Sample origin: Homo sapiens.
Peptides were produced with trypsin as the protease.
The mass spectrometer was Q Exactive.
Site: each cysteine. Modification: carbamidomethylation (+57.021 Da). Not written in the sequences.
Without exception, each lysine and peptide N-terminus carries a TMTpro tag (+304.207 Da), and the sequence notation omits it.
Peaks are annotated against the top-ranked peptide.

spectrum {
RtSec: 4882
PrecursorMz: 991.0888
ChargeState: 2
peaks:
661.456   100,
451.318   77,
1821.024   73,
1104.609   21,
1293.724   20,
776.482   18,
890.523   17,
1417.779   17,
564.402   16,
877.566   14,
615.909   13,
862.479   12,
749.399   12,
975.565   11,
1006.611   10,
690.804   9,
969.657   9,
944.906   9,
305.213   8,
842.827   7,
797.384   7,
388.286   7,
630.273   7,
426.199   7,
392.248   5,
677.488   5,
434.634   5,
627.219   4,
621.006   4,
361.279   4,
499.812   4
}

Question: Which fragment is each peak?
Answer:
y1+ +K 451.318
y2+ +L 564.402
y3+ +L 677.488
y5+ +AE 877.566
y6+ +E 1006.611
b1+ +S 392.248
b4+ +VEE 749.399
b5+ +L 862.479
b6+ +L 975.565
b7+ +E 1104.609
b10+ +AEL 1417.779
whole tag 305.213

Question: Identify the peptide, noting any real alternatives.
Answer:
1) SVEELLEAELLK [very high]

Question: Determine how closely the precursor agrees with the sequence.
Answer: The deviation from the calculated m/z of 991.0893 is -0.5 ppm.

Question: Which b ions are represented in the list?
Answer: b1, b4, b5, b6, b7 and b10.

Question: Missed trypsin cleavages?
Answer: No missed cleavages.